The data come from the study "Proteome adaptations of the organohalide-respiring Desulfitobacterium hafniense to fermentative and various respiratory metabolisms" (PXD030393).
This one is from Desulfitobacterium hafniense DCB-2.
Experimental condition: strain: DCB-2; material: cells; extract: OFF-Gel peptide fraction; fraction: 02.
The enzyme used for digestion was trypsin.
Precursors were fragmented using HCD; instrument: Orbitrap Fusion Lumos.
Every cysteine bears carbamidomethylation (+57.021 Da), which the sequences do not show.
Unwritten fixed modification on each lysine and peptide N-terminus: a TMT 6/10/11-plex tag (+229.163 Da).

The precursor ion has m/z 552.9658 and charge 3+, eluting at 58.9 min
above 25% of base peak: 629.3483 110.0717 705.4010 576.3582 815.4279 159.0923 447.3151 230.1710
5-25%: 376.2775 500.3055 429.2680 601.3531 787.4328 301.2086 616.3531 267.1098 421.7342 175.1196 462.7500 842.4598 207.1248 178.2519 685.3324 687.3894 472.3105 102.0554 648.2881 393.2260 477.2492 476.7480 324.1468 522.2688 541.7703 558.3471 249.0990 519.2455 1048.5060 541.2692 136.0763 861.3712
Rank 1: AQAEWHEQ[Deamidated]AK (99%)
Formula: C68[13C]8H115N17[15N]2O22; Cleavages seen: 9 of 9; Protein: Major membrane immunogen, membrane-anchored lipoprotein (Dhaf_1503, B8FP30); Position in protein: 232-241; Residues the ladder does not order: none
Marked peaks: 376.2775 [y1], 447.3151 [y2], 576.3582 [y3], 705.4010 [y4], 842.4598 [y5], 421.7342 [y5++], 301.2086 [b1], 429.2680 [b2], 500.3055 [b3], 629.3483 [b4], 815.4279 [b5], 476.7480 [b6++], 541.2692 [b7++], 558.3471 [y3-H2O], 687.3894 [y4-H2O], 472.3105 [a3], 601.3531 [a4], 787.4328 [a5], 249.0990 [internal-HE-H2O], 267.1098 [internal-HE], 324.1468 [internal-WH], 102.0554 [immonium E], 110.0717 [immonium H], 159.0923 [immonium W], 230.1710 [whole tag], 477.2492 [b6++ isotope], 541.7703 [b7++ isotope]